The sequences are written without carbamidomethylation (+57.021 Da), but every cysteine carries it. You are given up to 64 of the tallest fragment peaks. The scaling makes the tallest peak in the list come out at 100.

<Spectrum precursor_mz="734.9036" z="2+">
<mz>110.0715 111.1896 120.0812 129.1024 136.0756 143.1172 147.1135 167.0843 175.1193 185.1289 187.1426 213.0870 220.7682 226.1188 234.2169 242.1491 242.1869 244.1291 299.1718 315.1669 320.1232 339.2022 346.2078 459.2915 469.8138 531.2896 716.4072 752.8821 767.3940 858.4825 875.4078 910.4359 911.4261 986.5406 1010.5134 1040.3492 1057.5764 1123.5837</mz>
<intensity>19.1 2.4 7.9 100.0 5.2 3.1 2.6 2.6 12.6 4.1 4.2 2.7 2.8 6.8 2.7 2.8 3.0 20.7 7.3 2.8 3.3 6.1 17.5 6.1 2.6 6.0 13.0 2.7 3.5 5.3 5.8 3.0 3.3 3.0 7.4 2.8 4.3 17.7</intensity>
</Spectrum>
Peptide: KDPAAVAEEVIKAAG (fairly high)
PTMs: none
Error: -0.4 ppm
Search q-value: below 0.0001
Source protein: Thaumarchaeal output domain-containing protein (NVIE_018120, A0A060HRD0)
Residues whose order the peaks leave open: K1-D2, P3-A4, V6-V10, K12-G15
Fragment annotation:
226.1188: b2-H2O+
242.1491: internal-AAV
244.1291: b2+
339.2022: internal-PAAV
346.2078: y4+
459.2915: y5+
986.5406: y10+
1010.5134: b10+
1057.5764: y11+
1123.5837: b11+

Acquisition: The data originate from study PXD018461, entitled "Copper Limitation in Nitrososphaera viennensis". The biological material was derived from Nitrososphaera viennensis EN76. Experimental condition: strain: EN76; material: cells; treatment: copper limitation (TETA chelator); time: 13 days; extract: TRIzol protein extract. Digestion: trypsin. Mass spectrometer used: Q Exactive Plus. Where isotope peaks gave a fragment's charge, it was converted to its singly charged m/z.